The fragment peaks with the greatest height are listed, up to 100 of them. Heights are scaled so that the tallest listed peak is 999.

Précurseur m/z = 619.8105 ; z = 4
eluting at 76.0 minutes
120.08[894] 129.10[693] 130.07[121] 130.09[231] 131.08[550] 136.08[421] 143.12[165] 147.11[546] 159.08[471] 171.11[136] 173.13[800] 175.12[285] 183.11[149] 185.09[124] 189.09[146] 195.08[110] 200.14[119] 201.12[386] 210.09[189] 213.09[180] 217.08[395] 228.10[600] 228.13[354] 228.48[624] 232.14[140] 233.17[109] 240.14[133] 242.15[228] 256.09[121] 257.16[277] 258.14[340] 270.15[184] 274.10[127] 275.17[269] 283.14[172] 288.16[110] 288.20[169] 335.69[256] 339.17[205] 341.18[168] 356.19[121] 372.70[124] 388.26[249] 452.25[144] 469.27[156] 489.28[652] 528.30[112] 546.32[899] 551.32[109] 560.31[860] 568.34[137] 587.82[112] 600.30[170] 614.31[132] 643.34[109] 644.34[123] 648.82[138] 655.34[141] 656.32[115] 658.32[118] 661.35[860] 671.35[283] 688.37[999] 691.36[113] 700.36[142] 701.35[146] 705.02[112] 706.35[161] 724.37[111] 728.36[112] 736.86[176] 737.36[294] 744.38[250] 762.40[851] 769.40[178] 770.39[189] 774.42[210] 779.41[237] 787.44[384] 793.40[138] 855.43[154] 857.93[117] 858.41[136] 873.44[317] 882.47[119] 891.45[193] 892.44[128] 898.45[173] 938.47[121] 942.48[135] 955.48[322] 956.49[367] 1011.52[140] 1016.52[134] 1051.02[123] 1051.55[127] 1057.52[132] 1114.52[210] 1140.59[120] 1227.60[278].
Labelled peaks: 120.08 -> immonium F, 129.10 -> y1-H2O, 130.09 -> y1-NH3, 131.08 -> a2, 147.11 -> y1, 159.08 -> b2, 228.10 -> b3-H2O, 256.09 -> int. TDG-H2O, 257.16 -> y2-H2O, 258.14 -> y2-NH3, 274.10 -> int. TDG, 275.17 -> y2, 341.18 -> b4-H2O, 372.70 -> y7-H2O++, 388.26 -> y3, 546.32 -> y5, 643.34 -> y6-H2O, 661.35 -> y6, 736.86 -> b14++, 737.36 -> b14++ 13C, 744.38 -> y20+++, 762.40 -> y7, 793.40 -> b15++, 857.93 -> b16++, 873.44 -> y8-H2O, 891.45 -> y8, 942.48 -> y17-H2O++, 1051.02 -> y19-NH3++
Proposed peptide: ASSLSEELKHFADGLETDGTLQK
Estimated confidence: 90%
Mods: none; Molecular formula: C106H170N28O40; Monoisotopic mass: 2475.2129 Da; Error: -0.0 ppm; Intensity explained: 39%; Bond coverage: 10 of 22; Protein: Kinetochore-associated protein DSN1 homolog (DSN1, Q9H410)

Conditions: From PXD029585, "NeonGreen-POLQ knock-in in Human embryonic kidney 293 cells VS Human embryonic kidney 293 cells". This one is from Homo sapiens. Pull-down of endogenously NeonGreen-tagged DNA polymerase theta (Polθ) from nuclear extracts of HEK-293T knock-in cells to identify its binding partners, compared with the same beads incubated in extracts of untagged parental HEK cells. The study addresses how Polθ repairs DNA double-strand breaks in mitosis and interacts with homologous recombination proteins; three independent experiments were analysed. Sample conditions: strain: HEK-293T; material: nuclear extract; extract: mNeonGreen-Trap immunoprecipitation. The peptides come from proteins digested with trypsin. MS instrument: Orbitrap Exploris 480 | fragmentation: HCD.